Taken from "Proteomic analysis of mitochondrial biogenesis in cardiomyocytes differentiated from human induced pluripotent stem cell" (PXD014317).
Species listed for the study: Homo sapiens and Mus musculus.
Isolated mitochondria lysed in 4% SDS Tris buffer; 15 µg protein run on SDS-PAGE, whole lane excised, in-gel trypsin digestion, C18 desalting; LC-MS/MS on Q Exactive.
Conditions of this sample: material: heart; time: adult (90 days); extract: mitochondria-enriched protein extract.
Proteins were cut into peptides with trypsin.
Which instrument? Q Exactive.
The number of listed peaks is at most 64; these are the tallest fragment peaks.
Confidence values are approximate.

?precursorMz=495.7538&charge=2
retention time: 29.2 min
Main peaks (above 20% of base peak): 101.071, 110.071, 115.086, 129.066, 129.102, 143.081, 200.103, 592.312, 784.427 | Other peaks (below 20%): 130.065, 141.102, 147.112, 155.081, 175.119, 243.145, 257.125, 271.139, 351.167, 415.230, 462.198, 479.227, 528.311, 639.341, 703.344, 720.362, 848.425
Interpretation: AAGAQIQGM[+15.9949]K
Confidence: very high
PTMs: oxidation on M9 | Chemical formula: C40H71N13O14S | Monoisotopic mass: 989.4964 Da | Mass error: -3.4 ppm | Matched intensity: 85%
Labelled peaks: 147.112 y1, 351.167 y3, 479.227 y4, 592.312 y5, 720.362 y6, 848.425 y8, 143.081 b2, 200.103 b3, 271.139 b4, 129.102 y1-H2O, 415.230 y4-CH4SO, 462.198 y4-NH3, 528.311 y5-CH4SO, 703.344 y6-NH3, 784.427 y8-CH4SO, 115.086 a2, 243.145 a4, 129.066 int AG, 257.125 int GAQ, 101.071 imm Q